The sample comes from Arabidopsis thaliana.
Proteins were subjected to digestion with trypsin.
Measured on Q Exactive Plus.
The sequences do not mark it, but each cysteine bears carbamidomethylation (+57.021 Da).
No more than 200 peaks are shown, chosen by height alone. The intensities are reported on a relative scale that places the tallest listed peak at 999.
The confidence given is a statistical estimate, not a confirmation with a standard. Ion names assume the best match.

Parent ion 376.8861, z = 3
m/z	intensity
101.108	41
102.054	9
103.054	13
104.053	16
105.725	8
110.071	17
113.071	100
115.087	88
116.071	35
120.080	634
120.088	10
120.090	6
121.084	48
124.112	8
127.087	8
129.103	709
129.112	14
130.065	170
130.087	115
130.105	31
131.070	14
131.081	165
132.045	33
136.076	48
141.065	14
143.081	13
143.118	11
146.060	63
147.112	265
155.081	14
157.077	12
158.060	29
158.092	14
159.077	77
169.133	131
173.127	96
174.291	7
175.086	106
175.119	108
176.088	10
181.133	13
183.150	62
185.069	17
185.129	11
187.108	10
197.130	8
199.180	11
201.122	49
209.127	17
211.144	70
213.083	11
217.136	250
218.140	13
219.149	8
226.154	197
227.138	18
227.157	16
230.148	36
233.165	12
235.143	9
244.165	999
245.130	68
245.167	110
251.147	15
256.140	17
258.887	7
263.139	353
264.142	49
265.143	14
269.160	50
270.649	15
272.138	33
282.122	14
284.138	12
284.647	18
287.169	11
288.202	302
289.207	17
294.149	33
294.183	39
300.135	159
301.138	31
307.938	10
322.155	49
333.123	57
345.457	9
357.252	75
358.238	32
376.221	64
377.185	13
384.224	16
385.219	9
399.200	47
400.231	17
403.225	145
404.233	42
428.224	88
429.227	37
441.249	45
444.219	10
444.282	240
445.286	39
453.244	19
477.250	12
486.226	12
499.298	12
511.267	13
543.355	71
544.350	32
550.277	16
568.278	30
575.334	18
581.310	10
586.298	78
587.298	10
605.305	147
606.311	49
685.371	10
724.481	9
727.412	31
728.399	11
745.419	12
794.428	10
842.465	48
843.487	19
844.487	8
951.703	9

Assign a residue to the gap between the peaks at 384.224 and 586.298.
Delta = 202.074; match: tryptophan (W) with oxidation (residue mass 202.074).

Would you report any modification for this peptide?
Yes, record oxidation on W5.

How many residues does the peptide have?
Residue count: 10.

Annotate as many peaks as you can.
y2: 244.165
y1-H2O: 129.103
y1: 147.112
y4: 444.282
y2-H2O: 226.154
a2: 131.081
y1-NH3: 130.087
y2 iso1: 245.167
b5: 586.298
b2: 159.077
y3: 357.252
y5: 543.355
b3-H2O: 269.160
y7: 842.465
PW(+15.99)V internal: 399.200
immonium K: 101.108
y4 iso1: 445.286
y6-H2O: 727.412
b5-H2O: 568.278
y2-NH3: 227.138
b5-H2O^2: 284.647
b4: 384.224
y2-H2O iso1: 227.157
b2-H2O: 141.065
y6: 745.419
y6-NH3: 728.399
b3: 287.169
b6: 685.371
b5 iso1: 587.298

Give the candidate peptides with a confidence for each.
GTKPW(+15.99)VSLPK, probability 90%